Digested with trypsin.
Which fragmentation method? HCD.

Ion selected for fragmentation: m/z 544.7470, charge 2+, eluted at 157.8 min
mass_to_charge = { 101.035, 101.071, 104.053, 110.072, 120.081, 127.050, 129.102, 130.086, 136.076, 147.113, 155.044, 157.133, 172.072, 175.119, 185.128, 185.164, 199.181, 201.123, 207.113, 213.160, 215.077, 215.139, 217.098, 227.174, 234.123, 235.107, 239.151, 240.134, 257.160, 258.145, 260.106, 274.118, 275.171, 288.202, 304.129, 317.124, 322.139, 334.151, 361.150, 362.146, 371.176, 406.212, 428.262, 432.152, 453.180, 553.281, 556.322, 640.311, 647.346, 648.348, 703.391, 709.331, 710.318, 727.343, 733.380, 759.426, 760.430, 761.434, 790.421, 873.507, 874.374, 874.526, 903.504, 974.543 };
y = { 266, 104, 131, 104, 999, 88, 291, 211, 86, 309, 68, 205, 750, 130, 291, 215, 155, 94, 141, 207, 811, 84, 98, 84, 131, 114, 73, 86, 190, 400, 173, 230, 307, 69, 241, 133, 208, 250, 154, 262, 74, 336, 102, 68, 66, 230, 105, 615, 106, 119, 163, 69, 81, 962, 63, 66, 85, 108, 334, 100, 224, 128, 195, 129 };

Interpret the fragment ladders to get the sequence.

With a charge of 2+, the precursor at m/z 544.7470 amounts to 1087.479 Da as a neutral molecule.

The y ions, taken from the C-terminus, build up from water plus a proton (19.018):
y1 147.113: +128.095 = K
y2 275.171: +128.058 = Q
y3 406.212: +131.041 = M
y4 553.281: +147.069 = F
y5 640.311: +87.030 = S
y6 727.343: +87.032 = S
Final y -> MH+: 361.14 = a stretch that the mass alone does not identify

The b ladder begins at 1.007 (a proton) and is read from the N-terminus:
b1 101.035: +100.028 = G with the terminal +43.01
b2 215.077: +114.042 = N
b3 362.146: +147.069 = F

This spectrum was matched to (carb)-GNFSSFMQK, which has a computed mass of 1087.476 Da.

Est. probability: 0.99
Annotation: 101.04 [b1+], 101.07 [imm. Q], 104.05 [imm. M], 120.08 [imm. F], 129.10 [y1-H2O+], 130.09 [y1-NH3+], 147.11 [y1+], 207.11 [int FS-CO], 215.08 [b2+], 217.10 [int FS-H2O], 235.11 [int FS], 257.16 [y2-H2O+], 258.15 [y2-NH3+], 260.11 [int MQ], 275.17 [y2+], 304.13 [int FSS-H2O], 322.14 [int FSS], 334.15 [a3+], 362.15 [b3+], 406.21 [y3+], 432.15 [b4-NH3+], 453.18 [int SSFM], 553.28 [y4+], 640.31 [y5+], 709.33 [y6-H2O+], 710.32 [y6-NH3+], 727.34 [y6+]